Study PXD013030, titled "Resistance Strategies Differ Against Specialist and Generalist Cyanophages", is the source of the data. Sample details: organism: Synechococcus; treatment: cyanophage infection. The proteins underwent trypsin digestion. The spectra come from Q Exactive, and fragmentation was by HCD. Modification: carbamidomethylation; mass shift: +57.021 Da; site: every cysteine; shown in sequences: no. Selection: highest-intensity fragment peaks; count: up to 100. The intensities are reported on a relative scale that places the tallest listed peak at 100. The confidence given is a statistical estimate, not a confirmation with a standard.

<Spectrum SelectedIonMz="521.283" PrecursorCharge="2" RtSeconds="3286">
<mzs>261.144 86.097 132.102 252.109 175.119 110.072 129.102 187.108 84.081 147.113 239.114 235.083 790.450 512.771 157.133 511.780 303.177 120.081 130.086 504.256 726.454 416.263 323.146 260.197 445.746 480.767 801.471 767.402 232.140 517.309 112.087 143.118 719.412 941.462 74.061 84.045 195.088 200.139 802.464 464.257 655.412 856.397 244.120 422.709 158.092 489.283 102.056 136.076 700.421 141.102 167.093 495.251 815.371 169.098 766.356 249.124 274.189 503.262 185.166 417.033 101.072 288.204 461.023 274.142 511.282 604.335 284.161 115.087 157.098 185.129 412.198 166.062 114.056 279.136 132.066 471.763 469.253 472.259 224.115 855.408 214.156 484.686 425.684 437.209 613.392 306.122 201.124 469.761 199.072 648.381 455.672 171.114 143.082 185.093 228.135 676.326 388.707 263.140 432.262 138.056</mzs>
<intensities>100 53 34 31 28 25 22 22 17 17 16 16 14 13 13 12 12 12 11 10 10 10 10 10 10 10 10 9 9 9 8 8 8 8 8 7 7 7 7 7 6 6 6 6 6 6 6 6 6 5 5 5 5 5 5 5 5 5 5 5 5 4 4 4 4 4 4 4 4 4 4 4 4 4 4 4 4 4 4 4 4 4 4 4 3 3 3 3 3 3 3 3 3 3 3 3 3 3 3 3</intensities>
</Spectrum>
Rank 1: NHAAAGM[+15.9949]LLK [0.90]
Modifications: oxidation on M7 | Elemental formula: C44H76N14O13S | Theoretical neutral mass: 1040.5437 Da | Matched intensity: 31% | Neutral mass: 1040.551 Da | Order taken from the database: A5-L8
Identified fragments: 147.113 y1 | 260.197 y2 | 648.381 y6 | 719.412 y7 | 790.450 y8 | 464.257 y9(2+) | 252.109 b2 | 323.146 b3 | 129.102 y1-H2O | 130.086 y1-NH3 | 655.412 y7-CH4SO | 726.454 y8-CH4SO | 235.083 b2-NH3 | 306.122 b3-NH3 | 224.115 a2 | 489.283 p-CH4SO(2+) | 512.771 p-NH3(2+) | 84.081 imm(K-NH3) | 86.097 imm(L/I) | 110.072 imm(H)